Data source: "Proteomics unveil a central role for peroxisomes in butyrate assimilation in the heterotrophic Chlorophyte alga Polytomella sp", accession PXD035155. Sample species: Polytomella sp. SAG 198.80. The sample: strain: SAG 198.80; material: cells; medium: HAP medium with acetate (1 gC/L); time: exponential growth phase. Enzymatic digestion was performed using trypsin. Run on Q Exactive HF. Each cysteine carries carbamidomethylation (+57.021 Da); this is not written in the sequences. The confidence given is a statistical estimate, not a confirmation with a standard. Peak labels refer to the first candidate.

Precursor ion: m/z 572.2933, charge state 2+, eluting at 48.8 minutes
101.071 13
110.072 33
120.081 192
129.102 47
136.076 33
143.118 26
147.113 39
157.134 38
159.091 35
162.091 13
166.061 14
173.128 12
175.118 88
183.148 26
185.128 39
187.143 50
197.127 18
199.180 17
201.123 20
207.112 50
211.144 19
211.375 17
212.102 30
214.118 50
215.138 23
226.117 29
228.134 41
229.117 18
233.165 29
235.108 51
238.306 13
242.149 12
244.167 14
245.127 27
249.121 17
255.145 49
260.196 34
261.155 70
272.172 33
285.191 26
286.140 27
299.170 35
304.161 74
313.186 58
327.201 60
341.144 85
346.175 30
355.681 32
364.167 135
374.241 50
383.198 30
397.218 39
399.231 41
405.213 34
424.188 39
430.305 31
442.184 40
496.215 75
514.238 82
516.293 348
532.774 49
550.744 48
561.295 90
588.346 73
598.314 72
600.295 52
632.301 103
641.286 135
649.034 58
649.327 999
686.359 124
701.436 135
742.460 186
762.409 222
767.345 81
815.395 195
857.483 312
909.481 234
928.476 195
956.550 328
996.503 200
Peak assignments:
- 175.118: y1 +R
- 304.161: y2 +E
- 405.213: y3 +T
- 649.327: y5 +PF
- 762.409: y6 +L
- 909.481: y7 +F
- 996.503: y8 +S
- 235.108: b2 +FS
- 632.301: y5-17
- 364.167: b3-18
- 207.112: a2
- 346.175: internal PFT
- 120.081: imm F
Possible sequences:
#1 FSFLPFTER | 99%
Modifications: none
Elemental formula: C56H78N12O14
Precursor error: -3.5 ppm
Explained intensity: 36%
Backbone bonds with an ion: 7 of 8
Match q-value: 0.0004
Protein match: Nudix hydrolase domain-containing protein (PPAR00522_LOCUS17826, A0A7S0VFH7)
Measured neutral mass: 1142.572 Da
Order not shown by the fragments: P5-F6